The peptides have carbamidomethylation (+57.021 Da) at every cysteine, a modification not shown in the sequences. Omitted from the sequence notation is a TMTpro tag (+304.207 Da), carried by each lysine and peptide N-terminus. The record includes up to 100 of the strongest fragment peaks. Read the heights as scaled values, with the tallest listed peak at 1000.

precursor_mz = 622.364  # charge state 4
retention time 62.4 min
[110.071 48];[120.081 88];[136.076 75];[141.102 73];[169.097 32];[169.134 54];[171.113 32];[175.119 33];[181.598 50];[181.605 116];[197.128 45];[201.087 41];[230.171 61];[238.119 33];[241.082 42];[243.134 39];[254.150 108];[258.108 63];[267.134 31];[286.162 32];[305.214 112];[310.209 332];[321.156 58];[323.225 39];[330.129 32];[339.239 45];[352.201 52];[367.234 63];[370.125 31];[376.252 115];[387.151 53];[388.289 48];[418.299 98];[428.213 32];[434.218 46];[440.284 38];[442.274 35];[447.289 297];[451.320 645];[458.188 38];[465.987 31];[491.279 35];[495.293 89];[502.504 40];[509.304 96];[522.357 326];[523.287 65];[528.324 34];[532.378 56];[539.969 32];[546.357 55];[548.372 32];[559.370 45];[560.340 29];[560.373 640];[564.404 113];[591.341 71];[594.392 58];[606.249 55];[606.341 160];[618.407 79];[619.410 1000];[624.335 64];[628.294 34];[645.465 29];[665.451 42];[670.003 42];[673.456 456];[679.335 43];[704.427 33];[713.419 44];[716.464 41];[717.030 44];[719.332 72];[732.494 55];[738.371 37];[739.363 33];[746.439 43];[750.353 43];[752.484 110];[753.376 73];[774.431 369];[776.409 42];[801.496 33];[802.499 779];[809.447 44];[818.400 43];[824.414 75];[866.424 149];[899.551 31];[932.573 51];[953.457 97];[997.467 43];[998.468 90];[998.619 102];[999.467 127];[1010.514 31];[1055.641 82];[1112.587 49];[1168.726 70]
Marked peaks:
- int(PA-CO), 141.102
- int(PA), 169.097
- int(PV-CO), 169.134
- int(GL), 171.113
- int(PV), 197.128
- int(EA), 201.087
- int(LE), 243.134
- int(PVG), 254.150
- int(QE), 258.108
- tag ion, 305.214
- y3++, 310.209
- int(EEA), 330.129
- int(PVGL), 367.234
- b1, 376.252
- int(QEE), 387.151
- int(GLQE), 428.213
- b2, 447.289
- y1, 451.320
- int(QEEA), 458.188
- int(PVGLQ), 495.293
- y2, 522.357
- a3, 532.378
- b3, 560.373
- y3, 619.410
- int(PVGLQE), 624.335
- a4, 645.465
- b4, 673.456
- y4, 732.494
- b5, 802.499
- b6, 899.551
- y6, 932.573
- b7, 998.619
- b8, 1055.641
- b9, 1168.726
Top hit: AAILEPVGLQEEAELPAK, probability 0.99
Modifications: only the fixed ones
Theoretical neutral mass: 2485.4289 Da
Matched intensity: 60%
Source protein: Outer kinetochore KNL1 complex subunit ZWINT (Zwint, Q9CQU5)
Residues: 26-43

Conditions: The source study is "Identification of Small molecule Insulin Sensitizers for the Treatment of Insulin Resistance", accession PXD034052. The analysed material came from Mus musculus. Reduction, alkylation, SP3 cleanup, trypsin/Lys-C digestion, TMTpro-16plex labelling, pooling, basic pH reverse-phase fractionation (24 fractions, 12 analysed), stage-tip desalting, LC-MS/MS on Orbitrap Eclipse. Experimental condition: multiplex: pooled TMTpro-16plex channels of mixed experimental conditions. Cleavage enzyme: trypsin. Instrument = Orbitrap Eclipse; fragmentation = HCD.